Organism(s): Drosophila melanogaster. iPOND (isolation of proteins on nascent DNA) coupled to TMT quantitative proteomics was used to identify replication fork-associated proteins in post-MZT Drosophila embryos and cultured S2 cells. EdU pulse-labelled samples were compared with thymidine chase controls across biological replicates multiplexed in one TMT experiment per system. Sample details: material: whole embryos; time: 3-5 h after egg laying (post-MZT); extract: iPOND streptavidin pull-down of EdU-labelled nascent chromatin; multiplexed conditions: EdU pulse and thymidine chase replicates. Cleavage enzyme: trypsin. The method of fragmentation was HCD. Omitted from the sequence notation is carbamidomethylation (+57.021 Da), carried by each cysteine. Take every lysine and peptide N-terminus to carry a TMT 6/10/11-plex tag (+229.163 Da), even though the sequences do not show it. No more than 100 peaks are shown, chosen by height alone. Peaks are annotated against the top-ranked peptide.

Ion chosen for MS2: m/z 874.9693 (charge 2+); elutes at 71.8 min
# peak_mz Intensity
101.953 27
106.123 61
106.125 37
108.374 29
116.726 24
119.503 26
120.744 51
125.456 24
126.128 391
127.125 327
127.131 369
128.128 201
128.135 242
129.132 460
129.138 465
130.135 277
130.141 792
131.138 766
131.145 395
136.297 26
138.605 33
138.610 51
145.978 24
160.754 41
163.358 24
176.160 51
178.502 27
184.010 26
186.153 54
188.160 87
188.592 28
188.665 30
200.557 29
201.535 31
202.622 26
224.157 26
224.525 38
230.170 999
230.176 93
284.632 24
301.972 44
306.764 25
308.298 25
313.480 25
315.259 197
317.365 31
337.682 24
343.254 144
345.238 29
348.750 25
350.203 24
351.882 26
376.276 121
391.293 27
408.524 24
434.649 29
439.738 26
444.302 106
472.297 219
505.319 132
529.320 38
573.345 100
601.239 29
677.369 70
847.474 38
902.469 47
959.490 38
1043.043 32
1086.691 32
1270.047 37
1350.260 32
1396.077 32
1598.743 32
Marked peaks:
376.276,y1
505.319,y2
677.369,y4
847.474,y6
343.254,b1
472.297,b2
573.345,b3
902.469,b6
959.490,b7
315.259,a1
444.302,a2
230.170,cleaved tag
126.128,reporter ion
127.125,reporter ion
127.131,reporter ion
128.128,reporter ion
128.135,reporter ion
129.132,reporter ion
129.138,reporter ion
130.135,reporter ion
130.141,reporter ion
131.138,reporter ion
131.145,reporter ion
Interpretation: IETVDDGLGDEK (0.99)
Modified residues: only the fixed ones | Molecular formula: C69[13C]8H127N15[15N]2O28 | Intensity explained: 80% | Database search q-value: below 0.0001 | Observed mass: 1747.924 Da